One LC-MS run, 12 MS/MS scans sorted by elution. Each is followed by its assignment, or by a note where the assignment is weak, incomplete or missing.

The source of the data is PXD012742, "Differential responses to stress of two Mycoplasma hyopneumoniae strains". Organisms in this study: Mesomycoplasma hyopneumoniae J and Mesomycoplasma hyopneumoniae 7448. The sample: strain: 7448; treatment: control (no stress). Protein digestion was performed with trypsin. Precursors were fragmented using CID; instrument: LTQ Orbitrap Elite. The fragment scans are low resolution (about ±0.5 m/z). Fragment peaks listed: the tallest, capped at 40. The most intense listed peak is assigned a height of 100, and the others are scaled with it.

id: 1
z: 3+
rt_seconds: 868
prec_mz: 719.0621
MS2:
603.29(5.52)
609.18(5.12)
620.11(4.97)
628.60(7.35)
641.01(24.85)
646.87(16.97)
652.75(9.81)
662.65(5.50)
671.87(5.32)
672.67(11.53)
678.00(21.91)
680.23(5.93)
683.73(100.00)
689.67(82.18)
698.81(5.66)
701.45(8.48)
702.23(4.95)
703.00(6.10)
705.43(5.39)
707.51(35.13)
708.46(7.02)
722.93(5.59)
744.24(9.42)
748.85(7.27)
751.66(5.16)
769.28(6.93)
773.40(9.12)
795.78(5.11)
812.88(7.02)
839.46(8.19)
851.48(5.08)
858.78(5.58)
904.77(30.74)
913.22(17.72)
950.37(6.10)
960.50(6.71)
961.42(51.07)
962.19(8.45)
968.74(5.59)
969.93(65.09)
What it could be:
* QKNTLKDSQVLKPNTEIQA (possible, 60%)
Observed mass: 2154.164 Da
Annotation:
mz,ion
689.67,b18 3+
969.93,b17 2+
913.22,b16 2+
646.87,b17 3+
839.46,b15-H2O 2+

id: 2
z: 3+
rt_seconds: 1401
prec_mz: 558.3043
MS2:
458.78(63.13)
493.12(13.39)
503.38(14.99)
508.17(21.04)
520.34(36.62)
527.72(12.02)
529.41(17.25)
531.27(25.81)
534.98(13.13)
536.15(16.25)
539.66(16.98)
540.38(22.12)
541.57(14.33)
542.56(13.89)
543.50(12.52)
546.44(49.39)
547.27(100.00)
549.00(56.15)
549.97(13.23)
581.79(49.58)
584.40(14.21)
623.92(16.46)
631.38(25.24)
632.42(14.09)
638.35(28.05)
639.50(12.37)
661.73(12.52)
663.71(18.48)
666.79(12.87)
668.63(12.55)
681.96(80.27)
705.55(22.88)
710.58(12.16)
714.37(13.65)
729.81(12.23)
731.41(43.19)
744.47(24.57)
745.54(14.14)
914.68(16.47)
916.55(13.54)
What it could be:
* NPVSLFVPNSDKEVK (confident, 99%)
Intensity explained: 37%; Backbone bonds with an ion: 8 of 14; Observed mass: 1671.891 Da
Annotation:
mz,ion
681.96,y12 2+
458.78,y8 2+
581.79,y10 2+
731.41,y13 2+
520.34,y14 3+
638.35,y11 2+
705.55,y6 or b13-H2O 2+
503.38,y4
714.37,b13 2+
916.55,y8

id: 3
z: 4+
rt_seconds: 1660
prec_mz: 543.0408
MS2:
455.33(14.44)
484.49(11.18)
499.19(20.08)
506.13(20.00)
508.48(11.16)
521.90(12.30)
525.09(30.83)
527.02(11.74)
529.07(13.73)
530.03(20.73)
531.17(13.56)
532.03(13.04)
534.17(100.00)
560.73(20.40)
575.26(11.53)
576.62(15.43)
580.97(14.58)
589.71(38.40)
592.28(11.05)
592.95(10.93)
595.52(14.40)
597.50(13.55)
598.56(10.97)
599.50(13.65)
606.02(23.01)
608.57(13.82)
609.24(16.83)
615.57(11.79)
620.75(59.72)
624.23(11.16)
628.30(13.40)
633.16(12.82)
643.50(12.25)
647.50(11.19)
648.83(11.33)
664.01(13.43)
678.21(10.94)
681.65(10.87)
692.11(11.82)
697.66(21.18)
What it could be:
* VHKLFDNLPLSEESSQGLR (probable, 90%)
Intensity explained: 5%; Backbone bonds with an ion: 1 of 18; Observed mass: 2168.134 Da
Annotation:
mz,ion
589.71,b10 2+

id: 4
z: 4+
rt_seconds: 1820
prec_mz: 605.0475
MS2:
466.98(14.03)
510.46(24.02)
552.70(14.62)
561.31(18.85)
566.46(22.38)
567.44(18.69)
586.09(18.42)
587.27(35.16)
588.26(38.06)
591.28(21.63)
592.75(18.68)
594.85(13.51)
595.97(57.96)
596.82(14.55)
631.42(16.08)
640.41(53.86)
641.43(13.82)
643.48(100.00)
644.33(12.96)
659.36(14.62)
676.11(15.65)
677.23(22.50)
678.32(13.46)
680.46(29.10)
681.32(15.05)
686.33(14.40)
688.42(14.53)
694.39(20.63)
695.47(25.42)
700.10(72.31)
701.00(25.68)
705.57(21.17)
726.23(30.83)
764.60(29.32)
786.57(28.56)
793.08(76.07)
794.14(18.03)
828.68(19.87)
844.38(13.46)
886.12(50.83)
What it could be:
* NKQYIDAGEIGDYVEFDKQGK (probable, 90%)
Intensity explained: 32%; Backbone bonds with an ion: 6 of 20; Observed mass: 2416.161 Da
Annotation:
mz,ion
643.48,y11 2+
793.08,y14 2+
700.10,y12 2+
886.12,y16 2+
764.60,y13 2+
828.68,y15 2+

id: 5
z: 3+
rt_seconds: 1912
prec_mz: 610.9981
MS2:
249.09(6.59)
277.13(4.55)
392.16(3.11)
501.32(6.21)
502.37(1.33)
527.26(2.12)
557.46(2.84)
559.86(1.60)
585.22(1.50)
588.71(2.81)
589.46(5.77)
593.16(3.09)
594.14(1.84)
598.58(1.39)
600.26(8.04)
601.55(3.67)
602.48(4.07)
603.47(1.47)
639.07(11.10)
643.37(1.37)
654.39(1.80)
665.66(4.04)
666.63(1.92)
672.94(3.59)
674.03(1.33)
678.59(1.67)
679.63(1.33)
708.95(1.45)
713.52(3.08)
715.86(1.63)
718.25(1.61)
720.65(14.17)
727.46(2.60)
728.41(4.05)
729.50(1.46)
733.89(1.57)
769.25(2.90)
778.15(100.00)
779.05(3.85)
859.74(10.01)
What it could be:
* LYDYYKSGQIVNVLR (confident, 99%)
Intensity explained: 73%; Backbone bonds with an ion: 8 of 14; Observed mass: 1829.972 Da
Annotation:
mz,ion
778.15,y13 2+
720.65,y12 2+
639.07,y11 2+
859.74,y14 2+
600.26,y5
249.09,a2
501.32,y4
277.13,b2
392.16,b3
713.52,y6
557.46,y10 2+
527.26,a4
502.37,y4 13C

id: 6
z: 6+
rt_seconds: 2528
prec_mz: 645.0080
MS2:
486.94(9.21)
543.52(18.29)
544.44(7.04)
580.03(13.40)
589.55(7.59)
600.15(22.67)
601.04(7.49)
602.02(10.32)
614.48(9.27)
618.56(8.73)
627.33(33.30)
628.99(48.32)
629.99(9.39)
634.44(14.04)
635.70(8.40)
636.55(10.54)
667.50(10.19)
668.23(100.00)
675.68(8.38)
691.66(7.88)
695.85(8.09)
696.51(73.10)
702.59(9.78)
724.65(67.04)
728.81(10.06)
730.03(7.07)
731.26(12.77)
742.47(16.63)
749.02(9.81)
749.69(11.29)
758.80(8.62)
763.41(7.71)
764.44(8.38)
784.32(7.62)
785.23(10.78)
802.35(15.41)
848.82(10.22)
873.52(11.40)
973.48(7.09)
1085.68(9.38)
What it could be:
* IEASDLDEVLLVGGSTRM(+15.99)PAVQSMIEHTLNKKPNR (possible, 40%)
* IEASDLDEVLLVGGSTRMPAVQSM(+15.99)IEHTLNKKPNR (unlikely, 15%)
Same sequence; the site is what is uncertain.
Observed mass: 3864.004 Da
Annotation, assuming the first:
mz,ion
873.52,b8
848.82,y14 2+
1085.68,b10 or b21 2+
675.68,y11 2+

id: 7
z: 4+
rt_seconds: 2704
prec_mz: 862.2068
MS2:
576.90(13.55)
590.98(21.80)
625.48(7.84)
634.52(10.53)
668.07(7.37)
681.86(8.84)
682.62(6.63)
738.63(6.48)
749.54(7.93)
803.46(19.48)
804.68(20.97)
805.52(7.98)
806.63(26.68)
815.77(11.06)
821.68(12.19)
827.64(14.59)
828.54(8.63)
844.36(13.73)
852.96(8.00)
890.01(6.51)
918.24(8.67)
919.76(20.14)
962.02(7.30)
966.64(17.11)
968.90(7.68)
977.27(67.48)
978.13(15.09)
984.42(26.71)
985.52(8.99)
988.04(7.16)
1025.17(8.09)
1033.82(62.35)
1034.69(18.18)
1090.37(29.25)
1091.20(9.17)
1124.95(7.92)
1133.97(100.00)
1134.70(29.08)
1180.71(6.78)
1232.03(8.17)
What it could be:
* SGNDIHVNM(+15.99)PVSIIDIINQNTVEVPSPTGLKK (probable, 90%)
Intensity explained: 64%; Backbone bonds with an ion: 9 of 31; Observed mass: 3444.798 Da
Annotation:
mz,ion
1133.97,y21 2+
977.27,y18 2+
1033.82,y19 2+
1090.37,y20 2+
984.42,b9
806.63,y15 2+
590.98,b11 2+
919.76,y17 2+
827.64,y8
821.68,y23 3+
634.52,b12 2+
985.52,b9 13C
918.24,b17 2+
828.54,y8 13C
1232.03,y23 2+
749.54,y14 2+
625.48,y6-H2O
1180.71,b11

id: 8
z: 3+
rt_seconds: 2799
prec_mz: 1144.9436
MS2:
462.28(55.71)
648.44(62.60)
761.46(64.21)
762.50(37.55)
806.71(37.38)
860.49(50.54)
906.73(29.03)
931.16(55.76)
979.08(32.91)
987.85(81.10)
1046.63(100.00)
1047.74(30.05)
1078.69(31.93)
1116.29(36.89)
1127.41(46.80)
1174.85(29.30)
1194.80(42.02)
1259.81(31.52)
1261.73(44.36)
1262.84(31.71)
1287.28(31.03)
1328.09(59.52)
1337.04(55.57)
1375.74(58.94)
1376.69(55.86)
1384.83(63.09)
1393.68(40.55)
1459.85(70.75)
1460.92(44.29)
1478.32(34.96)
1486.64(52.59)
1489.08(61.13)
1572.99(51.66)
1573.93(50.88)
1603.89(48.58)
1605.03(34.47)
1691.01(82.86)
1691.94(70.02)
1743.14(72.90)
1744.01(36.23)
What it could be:
* LGTSVGSLKTEGETVLGISNNNSQGEVLWTTIK (probable, 90%)
Intensity explained: 76%; Backbone bonds with an ion: 13 of 32; Observed mass: 3431.809 Da
Annotation:
mz,ion
1046.63,y9
1691.01,y15
987.85,y18 2+
1743.14,b18
1459.85,b15 or y27 2+
1691.94,y15 13C
761.46,y6
648.44,y5
1375.74,y12
1376.69,y12 13C
931.16,y17 2+
462.28,y4
1337.04,b27 2+
1486.64,b29 2+
1572.99,b16
1573.93,b16 13C
860.49,y7
1603.89,y14
1261.73,y11
1393.68,b28 2+
762.50,y6 13C
1744.01,b18 13C
1605.03,y14 13C
1262.84,y11 13C
1259.81,b13
1287.28,b26 2+
1047.74,y9 13C
1174.85,y10
906.73,b19-H2O 2+

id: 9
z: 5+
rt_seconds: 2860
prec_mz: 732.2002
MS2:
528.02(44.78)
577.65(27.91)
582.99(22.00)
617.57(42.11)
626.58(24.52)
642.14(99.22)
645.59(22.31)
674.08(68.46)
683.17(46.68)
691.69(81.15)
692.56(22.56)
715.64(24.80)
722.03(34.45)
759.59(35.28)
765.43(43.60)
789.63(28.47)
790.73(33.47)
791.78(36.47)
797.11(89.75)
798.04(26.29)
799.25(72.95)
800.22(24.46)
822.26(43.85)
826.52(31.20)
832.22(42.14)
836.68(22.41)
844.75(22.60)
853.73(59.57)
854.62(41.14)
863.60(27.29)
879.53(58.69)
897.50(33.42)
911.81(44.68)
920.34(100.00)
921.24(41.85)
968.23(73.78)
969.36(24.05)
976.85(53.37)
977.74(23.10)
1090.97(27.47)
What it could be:
* SGNDIHVNMPVSIIDIINQNTVEVPSPTGLKKVK (probable, 90%)
Intensity explained: 23%; Backbone bonds with an ion: 8 of 33; Observed mass: 3655.965 Da
Annotation:
mz,ion
920.34,y17 2+
853.73,b16 2+
976.85,y18 2+
765.43,y21 3+
897.50,y25 3+
577.65,y11 2+
1090.97,y20 2+
626.58,b12 2+
582.99,b11 2+

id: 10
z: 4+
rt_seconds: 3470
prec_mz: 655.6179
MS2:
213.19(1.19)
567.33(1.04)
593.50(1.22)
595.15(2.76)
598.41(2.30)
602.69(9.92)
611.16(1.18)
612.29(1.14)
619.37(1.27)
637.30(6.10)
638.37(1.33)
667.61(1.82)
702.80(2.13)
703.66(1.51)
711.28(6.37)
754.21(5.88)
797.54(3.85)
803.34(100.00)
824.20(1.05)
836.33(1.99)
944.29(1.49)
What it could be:
* LVFENEKLNQALLETLKDFGGLK (probable, 90%)
Intensity explained: 80%; Backbone bonds with an ion: 4 of 22; Observed mass: 2618.442 Da
Annotation:
mz,ion
803.34,y21 3+
602.69,y11-NH3 2+
711.28,y19 3+
754.21,y20 3+
702.80,y13 2+

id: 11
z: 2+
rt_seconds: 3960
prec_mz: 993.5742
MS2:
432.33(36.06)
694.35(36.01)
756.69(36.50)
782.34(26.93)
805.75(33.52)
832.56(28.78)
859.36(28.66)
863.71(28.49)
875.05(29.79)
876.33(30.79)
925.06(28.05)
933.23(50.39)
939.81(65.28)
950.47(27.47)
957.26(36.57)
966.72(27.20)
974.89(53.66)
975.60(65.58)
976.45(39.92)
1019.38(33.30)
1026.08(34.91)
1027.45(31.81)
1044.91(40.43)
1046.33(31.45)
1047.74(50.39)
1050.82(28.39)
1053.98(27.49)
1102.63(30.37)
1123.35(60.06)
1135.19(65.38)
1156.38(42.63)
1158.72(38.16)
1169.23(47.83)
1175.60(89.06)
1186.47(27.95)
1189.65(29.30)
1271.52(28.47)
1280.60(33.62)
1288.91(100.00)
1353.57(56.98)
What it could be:
* IVSVGELLQNQFLIALTK (probable, 90%)
Intensity explained: 25%; Backbone bonds with an ion: 6 of 17; Observed mass: 1985.134 Da
Annotation:
mz,ion
1288.91,y11
1175.60,y10
939.81,b9
1047.74,y9
432.33,y4
805.75,y7
1053.98,b10

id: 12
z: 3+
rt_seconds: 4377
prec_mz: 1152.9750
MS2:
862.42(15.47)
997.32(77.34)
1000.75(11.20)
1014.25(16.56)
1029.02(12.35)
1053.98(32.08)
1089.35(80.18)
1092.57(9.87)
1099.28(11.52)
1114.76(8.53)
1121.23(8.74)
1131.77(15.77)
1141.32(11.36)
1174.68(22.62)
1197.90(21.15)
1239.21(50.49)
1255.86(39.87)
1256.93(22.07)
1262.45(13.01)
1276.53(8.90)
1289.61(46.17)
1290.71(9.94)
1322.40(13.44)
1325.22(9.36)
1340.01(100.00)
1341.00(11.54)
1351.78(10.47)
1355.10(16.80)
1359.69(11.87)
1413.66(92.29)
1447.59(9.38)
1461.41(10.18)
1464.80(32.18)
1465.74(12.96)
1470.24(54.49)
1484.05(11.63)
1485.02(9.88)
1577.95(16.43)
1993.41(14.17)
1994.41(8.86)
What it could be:
* VGM(+15.99)SQLFTTEGIAIPVSIIEVPENIVTKIITK (probable, 90%)
Intensity explained: 77%; Backbone bonds with an ion: 12 of 31; Observed mass: 3455.903 Da
Annotation:
mz,ion
1340.01,y25 2+
1413.66,y26 2+
1089.35,y20 2+
997.32,y18 2+
1470.24,y27 2+
1239.21,y23 2+
1289.61,y24 2+
1255.86,y11
1464.80,b14
1053.98,y19 2+
1174.68,y22 2+
1256.93,y11 13C
1355.10,y12
862.42,b8-H2O
1993.41,y18
1465.74,b14 13C
1484.05,y13
1141.32,b22-H2O 2+
1351.78,b13
1485.02,y13 13C
1994.41,y18 13C